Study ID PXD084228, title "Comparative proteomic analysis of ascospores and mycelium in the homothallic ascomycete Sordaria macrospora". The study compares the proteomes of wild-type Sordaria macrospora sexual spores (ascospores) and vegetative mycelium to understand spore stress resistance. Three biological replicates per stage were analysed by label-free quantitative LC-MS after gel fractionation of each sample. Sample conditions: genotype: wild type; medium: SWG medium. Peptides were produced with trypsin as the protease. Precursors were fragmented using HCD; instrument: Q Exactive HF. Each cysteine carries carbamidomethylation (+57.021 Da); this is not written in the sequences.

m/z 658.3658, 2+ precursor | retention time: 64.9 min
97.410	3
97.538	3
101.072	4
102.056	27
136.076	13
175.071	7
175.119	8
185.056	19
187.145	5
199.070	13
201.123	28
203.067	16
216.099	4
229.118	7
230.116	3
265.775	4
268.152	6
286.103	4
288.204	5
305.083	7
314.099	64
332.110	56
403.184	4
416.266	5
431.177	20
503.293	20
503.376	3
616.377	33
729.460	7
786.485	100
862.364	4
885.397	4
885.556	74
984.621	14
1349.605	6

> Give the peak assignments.
101.072 = Imm-Q | 102.056 = Imm-E | 175.071 = a_2 | 175.119 = y_1 | 185.056 = b_2-H2O | 201.123 = internal-LS | 203.067 = b_2 | 216.099 = internal-SQ | 229.118 = internal-EV | 288.204 = y_2 | 314.099 = b_3-H2O | 332.110 = b_3 | 403.184 = a_4 | 416.266 = y_3 | 431.177 = b_4 | 503.293 = y_4 | 616.377 = y_5 | 729.460 = y_6 | 786.485 = y_7 | 885.556 = y_8 | 984.621 = y_9

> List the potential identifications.
  DSEVVGILSQLR	secure